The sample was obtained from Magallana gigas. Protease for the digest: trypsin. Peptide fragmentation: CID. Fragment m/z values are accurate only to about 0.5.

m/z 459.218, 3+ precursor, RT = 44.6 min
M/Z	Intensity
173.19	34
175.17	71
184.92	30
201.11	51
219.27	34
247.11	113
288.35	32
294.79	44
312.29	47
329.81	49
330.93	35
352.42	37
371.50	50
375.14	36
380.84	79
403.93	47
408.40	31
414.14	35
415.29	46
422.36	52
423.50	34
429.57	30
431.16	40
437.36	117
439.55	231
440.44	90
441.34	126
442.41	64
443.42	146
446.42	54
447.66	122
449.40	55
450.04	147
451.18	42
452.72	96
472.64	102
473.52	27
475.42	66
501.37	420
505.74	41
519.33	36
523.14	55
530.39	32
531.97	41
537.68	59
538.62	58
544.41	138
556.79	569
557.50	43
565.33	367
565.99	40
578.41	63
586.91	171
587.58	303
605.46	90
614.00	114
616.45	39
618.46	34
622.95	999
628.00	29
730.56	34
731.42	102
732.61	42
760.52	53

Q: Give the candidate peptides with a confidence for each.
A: MDQGALGDLYHR - 0.99

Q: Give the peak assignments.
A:
175.17: y1
312.29: y2
760.52: y6
437.36: y7^2
472.64: y8^2
501.37: y9^2
565.33: y10^2
622.95: y11^2
247.11: b2
375.14: b3
616.45: b6
614.00: y11-H2O^2

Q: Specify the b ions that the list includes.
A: b2, b3 and b6.